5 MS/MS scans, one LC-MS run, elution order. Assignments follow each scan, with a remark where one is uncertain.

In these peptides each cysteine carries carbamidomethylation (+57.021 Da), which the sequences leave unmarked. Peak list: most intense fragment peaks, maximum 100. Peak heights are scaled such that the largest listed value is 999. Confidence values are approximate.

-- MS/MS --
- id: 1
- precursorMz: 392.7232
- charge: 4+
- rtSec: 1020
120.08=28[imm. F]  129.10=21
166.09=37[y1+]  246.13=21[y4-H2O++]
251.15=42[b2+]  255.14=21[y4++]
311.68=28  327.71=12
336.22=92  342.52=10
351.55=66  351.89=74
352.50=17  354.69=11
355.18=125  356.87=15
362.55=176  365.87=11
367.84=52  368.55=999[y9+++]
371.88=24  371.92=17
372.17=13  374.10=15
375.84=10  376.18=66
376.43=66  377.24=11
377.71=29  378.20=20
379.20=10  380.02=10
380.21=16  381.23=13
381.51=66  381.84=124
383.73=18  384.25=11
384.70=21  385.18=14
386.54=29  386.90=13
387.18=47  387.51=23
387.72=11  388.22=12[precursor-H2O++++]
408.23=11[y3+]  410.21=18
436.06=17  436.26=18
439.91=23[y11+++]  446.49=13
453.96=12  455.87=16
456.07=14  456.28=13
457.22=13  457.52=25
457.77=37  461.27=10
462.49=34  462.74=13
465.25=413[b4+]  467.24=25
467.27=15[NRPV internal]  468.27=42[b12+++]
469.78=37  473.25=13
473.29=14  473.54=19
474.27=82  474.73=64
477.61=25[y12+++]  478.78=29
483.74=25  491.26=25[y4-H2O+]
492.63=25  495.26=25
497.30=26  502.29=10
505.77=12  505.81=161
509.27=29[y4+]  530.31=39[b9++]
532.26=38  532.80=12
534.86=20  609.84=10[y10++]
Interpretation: HLVDNRPVKTNKF - high, 90%
Backbone bonds with an ion: 7 of 12
Protein match: Eukaryotic translation initiation factor 3 subunit 7 (CHLRE_05g242300v5, A0A2K3DSI2)
Neutral mass: 1566.864 Da

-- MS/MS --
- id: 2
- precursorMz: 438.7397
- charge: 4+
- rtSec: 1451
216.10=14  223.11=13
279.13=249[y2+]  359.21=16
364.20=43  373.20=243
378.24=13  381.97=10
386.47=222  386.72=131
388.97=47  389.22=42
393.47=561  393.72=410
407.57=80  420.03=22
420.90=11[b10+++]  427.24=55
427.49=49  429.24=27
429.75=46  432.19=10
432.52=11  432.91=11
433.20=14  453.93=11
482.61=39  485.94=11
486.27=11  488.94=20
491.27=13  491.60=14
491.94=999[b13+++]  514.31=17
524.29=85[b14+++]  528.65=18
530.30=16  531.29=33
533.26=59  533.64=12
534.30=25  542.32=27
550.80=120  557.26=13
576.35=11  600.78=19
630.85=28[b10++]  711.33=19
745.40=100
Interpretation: CRVRKVEFGKGGVPY - very low, 25% or another sequence or form - moderate, 75%
Neutral mass: 1750.930 Da

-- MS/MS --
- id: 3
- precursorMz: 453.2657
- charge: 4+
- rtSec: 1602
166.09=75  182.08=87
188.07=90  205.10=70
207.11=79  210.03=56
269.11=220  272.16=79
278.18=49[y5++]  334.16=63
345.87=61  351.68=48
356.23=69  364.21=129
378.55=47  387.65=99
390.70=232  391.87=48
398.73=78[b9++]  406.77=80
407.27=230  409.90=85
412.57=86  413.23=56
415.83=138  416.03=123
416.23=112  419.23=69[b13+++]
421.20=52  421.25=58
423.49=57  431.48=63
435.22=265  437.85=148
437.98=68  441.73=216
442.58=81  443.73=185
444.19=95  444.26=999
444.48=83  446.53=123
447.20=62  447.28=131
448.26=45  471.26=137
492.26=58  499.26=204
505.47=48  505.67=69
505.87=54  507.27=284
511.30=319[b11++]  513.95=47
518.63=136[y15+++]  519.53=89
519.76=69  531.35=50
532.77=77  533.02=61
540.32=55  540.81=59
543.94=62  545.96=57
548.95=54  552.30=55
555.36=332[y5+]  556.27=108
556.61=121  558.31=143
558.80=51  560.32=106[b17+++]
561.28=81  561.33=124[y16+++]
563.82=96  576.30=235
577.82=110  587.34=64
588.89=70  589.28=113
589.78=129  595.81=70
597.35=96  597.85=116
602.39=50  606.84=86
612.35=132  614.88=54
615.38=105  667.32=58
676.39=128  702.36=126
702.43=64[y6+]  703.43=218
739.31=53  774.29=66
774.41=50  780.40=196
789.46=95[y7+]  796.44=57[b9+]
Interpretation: GAKGPRGTAPKSFPRVAL - high, 90%
Backbone bonds with an ion: 7 of 17
Protein match: Phototropin (PHOT, Q8LPD9)
Neutral mass: 1809.034 Da

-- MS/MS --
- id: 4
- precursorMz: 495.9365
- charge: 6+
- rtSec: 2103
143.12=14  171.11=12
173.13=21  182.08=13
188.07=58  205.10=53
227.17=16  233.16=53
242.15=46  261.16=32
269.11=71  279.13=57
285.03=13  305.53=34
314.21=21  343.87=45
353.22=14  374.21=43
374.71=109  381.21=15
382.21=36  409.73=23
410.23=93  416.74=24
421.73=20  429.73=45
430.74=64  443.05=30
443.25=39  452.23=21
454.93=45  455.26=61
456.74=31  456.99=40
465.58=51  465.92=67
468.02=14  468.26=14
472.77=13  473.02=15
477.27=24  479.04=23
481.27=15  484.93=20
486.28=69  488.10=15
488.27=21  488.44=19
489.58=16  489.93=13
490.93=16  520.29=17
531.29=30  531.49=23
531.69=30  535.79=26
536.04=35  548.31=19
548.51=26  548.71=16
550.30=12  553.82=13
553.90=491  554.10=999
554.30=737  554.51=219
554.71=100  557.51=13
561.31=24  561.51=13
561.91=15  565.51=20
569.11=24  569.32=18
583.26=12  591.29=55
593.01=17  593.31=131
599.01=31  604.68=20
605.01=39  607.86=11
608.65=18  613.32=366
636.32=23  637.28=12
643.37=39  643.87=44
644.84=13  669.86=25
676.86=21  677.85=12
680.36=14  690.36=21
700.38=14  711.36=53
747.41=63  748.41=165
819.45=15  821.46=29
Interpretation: no peptide assigned
Neutral mass: 2969.575 Da

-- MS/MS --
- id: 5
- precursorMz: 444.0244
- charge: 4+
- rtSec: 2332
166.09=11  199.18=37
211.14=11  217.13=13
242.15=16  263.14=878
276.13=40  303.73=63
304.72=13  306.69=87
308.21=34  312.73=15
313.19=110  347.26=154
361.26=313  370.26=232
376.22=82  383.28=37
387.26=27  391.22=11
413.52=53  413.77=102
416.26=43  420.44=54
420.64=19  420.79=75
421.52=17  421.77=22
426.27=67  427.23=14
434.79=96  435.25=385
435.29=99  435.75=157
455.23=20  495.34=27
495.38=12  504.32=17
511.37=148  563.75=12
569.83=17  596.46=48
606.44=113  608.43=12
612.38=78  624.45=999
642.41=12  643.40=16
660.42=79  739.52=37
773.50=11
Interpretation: unassigned
Neutral mass: 1772.068 Da

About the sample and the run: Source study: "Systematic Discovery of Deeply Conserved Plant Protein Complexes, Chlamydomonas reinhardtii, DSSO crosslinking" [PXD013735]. The sample was taken from Chlamydomonas reinhardtii. Sample details: run type: fraction series; strain: UTEX 90; material: whole-cell native extract; treatment: DSSO crosslinking (0.5 mM, 1 hour); extract: size exclusion chromatography fraction of native extract; fraction: SEC fraction 14. Digestion of the proteins employed chymotrypsin. For these measurements the instrument was Orbitrap Fusion Lumos and fragmentation was done by CID.